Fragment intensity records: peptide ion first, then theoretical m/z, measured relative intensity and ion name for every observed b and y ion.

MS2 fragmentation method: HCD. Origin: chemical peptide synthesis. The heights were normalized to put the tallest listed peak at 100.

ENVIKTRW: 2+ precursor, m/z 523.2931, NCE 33
[205.097,33] y1
[244.093,72] b2
[295.674,3] y4++
[343.161,32] b3
[352.216,11] y5++
[361.198,10] y2
[401.750,11] y6++
[421.248,20] b7++
[456.245,5] b4
[458.772,15] y7++
[462.246,43] y3
[590.341,88] y4
[703.425,100] y5
[802.493,31] y6

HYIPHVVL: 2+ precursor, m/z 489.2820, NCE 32
[132.102,1] y1
[231.170,5] y2
[301.130,10] b2
[324.666,100] b5++
[374.200,23] b6++
[414.214,15] b3
[423.735,4] b7++
[467.298,1] y4
[511.266,15] b4
[564.350,4] y5
[648.325,26] b5
[677.434,1] y6
[747.394,2] b6

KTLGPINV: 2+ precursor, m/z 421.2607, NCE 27
[118.086,39] y1
[230.150,6] b2
[232.129,61] y2
[249.158,13] b5++
[305.700,5] b6++
[343.234,17] b3
[345.213,1] y3
[362.721,5] b7++
[400.255,54] b4
[442.266,6] y4
[497.308,51] b5
[499.287,10] y5
[610.392,100] b6
[612.372,3] y6
[724.435,63] b7

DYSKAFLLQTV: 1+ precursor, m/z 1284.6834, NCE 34
[118.086,6] y1
[279.098,36] b2
[366.130,21] b3
[494.225,28] b4
[565.262,100] b5
[712.330,64] b6
[825.414,42] b7
[938.498,23] b8
[1066.557,6] b9

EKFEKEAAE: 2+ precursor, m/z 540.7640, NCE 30
[148.060,74] y1
[219.098,40] y2
[258.145,10] b2
[290.135,3] y3
[405.213,21] b3
[419.177,4] y4
[467.237,12] b8++
[476.243,31] y8++
[534.256,18] b4
[547.272,30] y5
[662.351,4] b5
[676.315,51] y6
[823.383,100] y7
[862.430,15] b7
[933.468,11] b8

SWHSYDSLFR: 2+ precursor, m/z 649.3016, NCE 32
[175.119,18] y1
[274.119,9] b2
[322.187,3] y2
[411.178,29] b3
[435.271,2] y3
[498.210,6] b4
[512.746,98] y8++
[522.303,31] y4
[605.786,6] y9++
[637.330,14] y5
[776.300,4] b6
[800.394,35] y6
[887.426,100] y7
[1024.485,40] y8

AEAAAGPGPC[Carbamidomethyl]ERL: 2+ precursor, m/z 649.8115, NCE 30
[132.102,4] y1
[201.087,36] b2
[272.124,55] b3
[288.203,6] y2
[343.161,31] b4
[414.198,10] b5
[414.705,38] y7++
[417.246,3] y3
[443.216,26] y8++
[471.220,8] b6
[478.735,7] y9++
[514.253,5] y10++
[549.772,5] y11++
[584.264,2] b12++
[674.329,14] y5
[731.350,9] y6
[828.403,80] y7
[885.425,100] y8
[956.462,52] y9
[1027.499,18] y10
[1098.536,13] y11

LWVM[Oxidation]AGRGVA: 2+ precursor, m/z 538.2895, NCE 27
[189.123,6] y2
[300.171,87] b2
[388.708,39] y8++
[399.239,15] b3
[415.721,7] b7++
[444.231,13] b8++
[459.267,14] y5
[481.747,27] y9++
[493.766,25] b9++
[530.305,27] y6
[546.274,9] b4
[677.340,57] y7
[776.408,100] y8
[887.456,7] b8

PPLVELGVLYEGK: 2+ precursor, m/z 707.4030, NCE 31
[147.113,20] y1
[195.113,17] b2
[204.134,100] y2
[308.197,46] b3
[333.177,43] y3
[407.265,51] b4
[496.240,51] y4
[536.308,31] b5
[609.324,32] y5
[649.392,20] b6
[658.877,54] y12++
[706.413,20] b7
[765.414,53] y7
[805.482,68] b8
[878.498,42] y8
[918.566,65] b9
[1007.541,46] y9
[1081.629,17] b10
[1106.609,64] y10
[1210.672,22] b11
[1219.693,39] y11
[1316.746,35] y12

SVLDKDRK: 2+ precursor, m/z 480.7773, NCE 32
[147.113,2] y1
[187.108,65] b2
[273.672,10] y4++
[300.192,4] b3
[303.214,21] y2
[331.185,11] y5++
[387.727,86] y6++
[407.725,3] b7++
[415.219,4] b4
[418.241,26] y3
[437.261,13] y7++
[546.336,46] y4
[658.341,5] b6
[661.363,72] y5
[774.447,100] y6
[814.442,2] b7